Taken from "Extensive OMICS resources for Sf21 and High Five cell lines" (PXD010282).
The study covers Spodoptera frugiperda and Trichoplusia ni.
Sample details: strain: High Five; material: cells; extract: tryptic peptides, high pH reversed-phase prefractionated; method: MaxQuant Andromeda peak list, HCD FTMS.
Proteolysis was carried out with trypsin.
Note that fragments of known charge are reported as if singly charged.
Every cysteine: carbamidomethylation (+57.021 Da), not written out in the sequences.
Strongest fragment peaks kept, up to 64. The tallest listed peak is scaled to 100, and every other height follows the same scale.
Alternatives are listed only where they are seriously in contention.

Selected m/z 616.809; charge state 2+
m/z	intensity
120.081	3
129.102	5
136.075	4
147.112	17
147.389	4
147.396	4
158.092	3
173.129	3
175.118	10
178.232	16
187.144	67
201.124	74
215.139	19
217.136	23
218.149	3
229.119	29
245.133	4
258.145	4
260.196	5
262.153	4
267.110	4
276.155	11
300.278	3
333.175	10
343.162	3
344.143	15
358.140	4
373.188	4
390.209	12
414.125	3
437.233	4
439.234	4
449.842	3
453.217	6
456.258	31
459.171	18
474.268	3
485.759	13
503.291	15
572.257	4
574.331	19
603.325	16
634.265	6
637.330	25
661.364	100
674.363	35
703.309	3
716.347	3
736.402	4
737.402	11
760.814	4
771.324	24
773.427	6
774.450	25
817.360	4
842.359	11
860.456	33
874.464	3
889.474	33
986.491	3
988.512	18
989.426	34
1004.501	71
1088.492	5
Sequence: DLDDLSAIQSR (99%)
Modifications: none
Molecular formula: C50H85N15O21
Calculated monoisotopic mass: 1231.6044 Da
Matched intensity: 45%
Bond coverage: 9 of 10
Residues the ladder does not order: D1-L2
Assignments: 158.092: y1-17; 175.118: y1; 201.124: a2; 229.119: b2; 262.153: y2; 344.143: b3; 373.188: y3-17; 390.209: y3; 459.171: b4; 503.291: y4; 572.257: b5; 574.331: y5; 661.364: y6; 774.450: y7; 889.474: y8; 986.491: y9-18; 1004.501: y9